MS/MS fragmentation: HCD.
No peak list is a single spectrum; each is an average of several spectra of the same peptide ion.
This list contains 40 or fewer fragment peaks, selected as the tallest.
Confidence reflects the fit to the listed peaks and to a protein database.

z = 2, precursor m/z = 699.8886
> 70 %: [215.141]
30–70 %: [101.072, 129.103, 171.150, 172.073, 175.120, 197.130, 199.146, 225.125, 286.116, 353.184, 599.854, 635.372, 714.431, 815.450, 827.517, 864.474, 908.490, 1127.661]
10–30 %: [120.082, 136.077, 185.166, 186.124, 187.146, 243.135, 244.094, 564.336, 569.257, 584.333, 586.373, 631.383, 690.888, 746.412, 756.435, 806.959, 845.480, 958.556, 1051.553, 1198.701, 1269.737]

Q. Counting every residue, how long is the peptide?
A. 13 amino acid residues.

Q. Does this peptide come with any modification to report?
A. No reportable modification.

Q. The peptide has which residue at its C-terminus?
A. Arginine, written R.

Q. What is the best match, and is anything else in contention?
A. EAAGDKLQANLLR
P(correct): 0.99
Lower-ranked matches: none close

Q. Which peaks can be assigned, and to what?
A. 101.072 = immonium Q, 175.120 = y1+, 244.094 = int AGD, 564.336 = y10++, 586.373 = y5+, 599.854 = y11++, 635.372 = y12++, 690.888 = prec-H2O++, 714.431 = y6+, 827.517 = y7+, 1127.661 = y10+, 1198.701 = y11+, 1269.737 = y12+